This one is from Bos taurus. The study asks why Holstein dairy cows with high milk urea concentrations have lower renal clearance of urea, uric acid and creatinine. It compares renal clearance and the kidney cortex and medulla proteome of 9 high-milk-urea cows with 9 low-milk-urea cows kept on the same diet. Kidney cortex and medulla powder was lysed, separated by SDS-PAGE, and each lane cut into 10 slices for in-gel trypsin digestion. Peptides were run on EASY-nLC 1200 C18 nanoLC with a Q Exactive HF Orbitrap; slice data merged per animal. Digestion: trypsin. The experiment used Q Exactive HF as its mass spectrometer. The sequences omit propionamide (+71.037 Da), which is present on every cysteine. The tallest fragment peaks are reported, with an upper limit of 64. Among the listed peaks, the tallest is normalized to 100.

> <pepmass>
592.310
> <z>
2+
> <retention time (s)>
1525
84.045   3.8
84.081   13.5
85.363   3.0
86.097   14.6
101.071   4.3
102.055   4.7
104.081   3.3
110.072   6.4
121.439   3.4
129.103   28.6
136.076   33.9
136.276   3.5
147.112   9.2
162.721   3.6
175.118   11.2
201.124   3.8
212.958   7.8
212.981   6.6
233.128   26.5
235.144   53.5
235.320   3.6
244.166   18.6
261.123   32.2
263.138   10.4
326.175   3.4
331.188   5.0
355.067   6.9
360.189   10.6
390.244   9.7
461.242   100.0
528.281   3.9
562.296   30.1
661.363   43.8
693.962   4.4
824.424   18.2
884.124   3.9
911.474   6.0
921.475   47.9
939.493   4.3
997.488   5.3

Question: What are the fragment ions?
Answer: 175.118 [y1 +R]; 390.244 [y3 +SK]; 562.296 [y5 +GD]; 661.363 [y6 +V]; 331.188 [y6++]; 824.424 [y7 +Y]; 921.475 [y8 +P]; 461.242 [y8++]; 263.138 [b2 +YV]; 360.189 [b3 +P]; 235.144 [a2]; 233.128 [internal-PY-CO]; 261.123 [internal-PY]; 84.081 [imm K-NH3]; 136.076 [imm Y]

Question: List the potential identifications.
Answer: YVPYVGDSKR (high)

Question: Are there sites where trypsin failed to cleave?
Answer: Missed sites: 1, after K9.

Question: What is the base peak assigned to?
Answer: The ion at m/z 461.242 is y8++, corresponding to the last 8 residues (PYVGDSKR), charge 2+.

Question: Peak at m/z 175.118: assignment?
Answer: The ion y1 gives the peak at m/z 175.118; it corresponds to the last residue (R), charge 1+.